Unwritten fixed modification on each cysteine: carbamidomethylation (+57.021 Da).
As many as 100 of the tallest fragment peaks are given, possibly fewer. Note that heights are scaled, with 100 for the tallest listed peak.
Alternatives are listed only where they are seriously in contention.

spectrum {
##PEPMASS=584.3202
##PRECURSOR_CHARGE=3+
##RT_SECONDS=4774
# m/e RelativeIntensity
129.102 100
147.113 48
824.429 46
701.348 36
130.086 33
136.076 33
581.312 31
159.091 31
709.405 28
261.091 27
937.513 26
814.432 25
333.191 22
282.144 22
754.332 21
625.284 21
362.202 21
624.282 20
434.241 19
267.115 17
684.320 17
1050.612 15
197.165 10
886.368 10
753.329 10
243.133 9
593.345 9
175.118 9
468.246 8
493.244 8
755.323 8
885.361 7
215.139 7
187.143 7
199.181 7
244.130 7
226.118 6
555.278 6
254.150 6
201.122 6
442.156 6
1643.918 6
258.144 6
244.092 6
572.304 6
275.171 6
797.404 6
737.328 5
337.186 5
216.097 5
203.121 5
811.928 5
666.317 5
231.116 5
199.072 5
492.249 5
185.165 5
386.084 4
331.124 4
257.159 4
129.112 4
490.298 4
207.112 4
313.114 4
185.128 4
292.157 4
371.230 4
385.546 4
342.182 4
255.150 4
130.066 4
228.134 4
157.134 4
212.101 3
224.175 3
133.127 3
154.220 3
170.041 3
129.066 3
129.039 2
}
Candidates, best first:
* KIENSELLDKFTWK [99%]
PTMs: none
Formula: C81H127N19O24
Precursor mass error: +4.9 ppm
Explained intensity: 58%
Backbone bonds with an ion: 11 of 13
Protein match: Zinc finger CCCH-type antiviral protein 1 (ZC3HAV1, Q7Z2W4)
Residues: 761-774
Protein's organism: Homo sapiens
Measured neutral mass: 1749.939 Da
Order not shown by the fragments: I2-E3, N4-S5
Labelled peaks: y1-H2O 129.102, y1-NH3 130.086, y1 147.113, imm. W 159.091, internal IE-CO 215.139, internal EN-CO 216.097, b2-H2O 224.175, internal IE 243.133, internal EN 244.092, internal DK 244.130, internal ENS-H2O 313.114, internal ENS 331.124, y2 333.191, b3 371.230, y3 434.241, b4-NH3 468.246, internal DKFT 492.249, b5-NH3 555.278, b5 572.304, y4 581.312, b6-NH3 684.320, b6 701.348, y5 709.405, b7-NH3 797.404, y13^2 811.928, b7 814.432, y6 824.429, y7 937.513, y8 1050.612

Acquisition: Sample species: Homo sapiens. Cleaved with trypsin. Fragmentation mode: HCD.